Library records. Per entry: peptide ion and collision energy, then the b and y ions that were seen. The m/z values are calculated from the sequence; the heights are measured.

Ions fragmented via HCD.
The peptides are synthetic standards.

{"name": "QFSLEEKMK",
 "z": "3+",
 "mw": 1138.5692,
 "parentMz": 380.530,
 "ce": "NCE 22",
 "peak_list": [[147.113, 120, "y1"], [203.628, 20, "y3^2"], [268.149, 140, "y4^2"], [276.134, 20, "b2"], [278.153, 90, "y2"], [332.670, 150, "y5^2"], [389.212, 280, "y6^2"], [406.248, 80, "y3"], [432.728, 999, "y7^2"], [476.250, 10, "b4"], [497.239, 60, "b8^2"], [506.263, 140, "y8^2"], [535.291, 220, "y4"], [664.333, 290, "y5"], [777.417, 40, "y6"], [864.450, 20, "y7"]]}

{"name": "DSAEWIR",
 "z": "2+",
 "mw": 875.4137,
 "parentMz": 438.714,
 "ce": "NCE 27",
 "peak_list": [[175.119, 260, "y1"], [203.066, 310, "b2"], [274.103, 50, "b3"], [288.203, 210, "y2"], [337.685, 50, "y5^2"], [381.201, 20, "y6^2"], [403.146, 50, "b4"], [474.282, 819, "y3"], [589.225, 10, "b5"], [603.325, 899, "y4"], [674.362, 999, "y5"], [761.394, 50, "y6"]]}

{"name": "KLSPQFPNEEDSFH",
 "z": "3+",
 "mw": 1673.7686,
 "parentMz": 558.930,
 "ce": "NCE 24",
 "peak_list": [[156.077, 110, "y1"], [242.186, 60, "b2"], [277.668, 100, "b5^2"], [303.145, 20, "y2"], [329.218, 180, "b3"], [351.203, 60, "b6^2"], [390.177, 60, "y3"], [399.729, 40, "b7^2"], [456.751, 20, "b8^2"], [487.696, 999, "y8^2"], [505.204, 170, "y4"], [521.272, 50, "b9^2"], [554.330, 539, "b5"], [561.230, 210, "y9^2"], [634.247, 180, "y5"], [673.786, 190, "y11^2"], [701.398, 669, "b6"], [717.302, 70, "y12^2"], [763.289, 150, "y6"], [877.332, 140, "y7"], [912.494, 50, "b8"], [974.385, 320, "y8"], [1041.536, 20, "b9"], [1121.453, 30, "y9"]]}